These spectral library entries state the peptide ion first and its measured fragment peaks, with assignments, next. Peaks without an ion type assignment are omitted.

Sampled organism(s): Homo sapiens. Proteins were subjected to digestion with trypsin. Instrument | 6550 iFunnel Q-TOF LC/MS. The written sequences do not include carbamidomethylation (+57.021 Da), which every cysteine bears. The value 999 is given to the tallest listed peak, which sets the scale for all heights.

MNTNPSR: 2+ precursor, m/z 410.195
104.052; 999 (immonium M)
218.096; 183 (a2)
246.089; 468 (b2)
278.644; 161 (y5-H2O++)
319.139; 93 (a3)
359.203; 529 (y3)
473.247; 135 (y4)
574.293; 256 (y5)
688.336; 257 (y6)
Probability: 90%

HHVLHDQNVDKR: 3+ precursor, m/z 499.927
110.070; 383 (immonium H)
175.118; 222 (y1)
303.214; 999 (y2)
312.673; 318 (b5++)
370.182; 435 (b6++)
371.202; 382 (y6-H2O++)
437.719; 414 (y7++)
454.240; 597 (y11+++)
491.233; 338 (b8++)
598.283; 850 (b10++)
680.857; 249 (y11++)
874.438; 148 (y7)
Probability: 99%

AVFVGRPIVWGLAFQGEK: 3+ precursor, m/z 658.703
120.080; 592 (immonium F)
143.116; 999 (a2)
147.111; 444 (y1)
171.112; 725 (b2)
276.153; 205 (y2)
417.248; 244 (b4)
591.838; 253 (b11++)
648.374; 292 (b12++)
652.692; 199 (p-H2O+++)
679.345; 352 (y6)
779.427; 206 (y14++)
828.961; 255 (y15++)
849.444; 277 (y8)
902.493; 669 (y16++)
939.574; 207 (b9)
Probability: 99%

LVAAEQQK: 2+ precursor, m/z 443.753
129.102; 139 (y1-H2O)
185.165; 732 (a2)
213.159; 765 (b2)
275.167; 30 (y2)
284.197; 77 (b3)
400.183; 29 (int AAEQ)
586.282; 22 (y5-NH3)
603.307; 79 (y5)
674.344; 999 (y6)
773.413; 102 (y7)
Probability: 99%